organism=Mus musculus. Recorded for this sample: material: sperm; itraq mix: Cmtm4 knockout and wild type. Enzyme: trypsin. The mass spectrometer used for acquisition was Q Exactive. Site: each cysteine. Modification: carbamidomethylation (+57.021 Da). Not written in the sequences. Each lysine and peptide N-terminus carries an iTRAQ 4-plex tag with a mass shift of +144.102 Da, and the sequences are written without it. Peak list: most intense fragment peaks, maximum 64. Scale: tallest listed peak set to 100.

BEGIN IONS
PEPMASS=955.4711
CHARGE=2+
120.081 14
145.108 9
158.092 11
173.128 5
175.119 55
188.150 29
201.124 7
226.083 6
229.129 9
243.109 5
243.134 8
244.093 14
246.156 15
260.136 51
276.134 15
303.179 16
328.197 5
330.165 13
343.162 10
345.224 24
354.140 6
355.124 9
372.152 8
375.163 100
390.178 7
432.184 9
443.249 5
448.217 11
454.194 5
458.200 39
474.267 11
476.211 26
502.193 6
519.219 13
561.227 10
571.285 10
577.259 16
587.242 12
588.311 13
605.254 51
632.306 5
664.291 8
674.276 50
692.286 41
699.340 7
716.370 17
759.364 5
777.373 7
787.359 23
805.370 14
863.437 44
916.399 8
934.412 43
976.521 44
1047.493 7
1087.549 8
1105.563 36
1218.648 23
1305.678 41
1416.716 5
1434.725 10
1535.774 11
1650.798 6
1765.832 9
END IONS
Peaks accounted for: y1 at 175.119, y2 at 246.156, y3 at 345.224, y4 at 474.267, y5 at 588.311, y6 at 716.370, y7 at 863.437, y8 at 976.521, y9 at 1105.563, y10 at 1218.648, y11 at 1305.678, y12 at 1434.725, y13 at 1535.774, y14 at 1650.798, b1 at 260.136, b2 at 375.163, b3 at 476.211, b4 at 605.254, b5 at 692.286, b6 at 805.370, b7 at 934.412, b8 at 1047.493, y1-NH3 at 158.092, y2-NH3 at 229.129, y3-NH3 at 328.197, y5-NH3 at 571.285, y6-NH3 at 699.340, y9-H2O at 1087.549, y12-H2O at 1416.716, b3-H2O at 458.200, b4-H2O at 587.242, b5-H2O at 674.276, b6-H2O at 787.359, b7-H2O at 916.399, a3 at 448.217, a4 at 577.259, a5 at 664.291, a6 at 777.373, SL-CO internal at 173.128, SL internal at 201.124, NE-H2O internal at 226.083, QN internal at 243.109, LE internal at 243.134, NE internal at 244.093, FQ internal at 276.134, ESL internal at 330.165, NEV internal at 343.162, QNE-H2O internal at 354.140, QNE internal at 372.152, FQN internal at 390.178, SLEI internal at 443.249, FQNE internal at 519.219, imm F at 120.081, cleaved tag at 145.108
ID: DDTESLEIFQNEVAR, probability 90%
Modifications: only the fixed ones | Error: +4.7 ppm | Explained intensity: 91% | Bonds covered: 14 of 14 | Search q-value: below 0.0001 | From protein: Endoplasmic reticulum resident protein 44 (Erp44, Q9D1Q6) | Precursor neutral mass: 1908.928 Da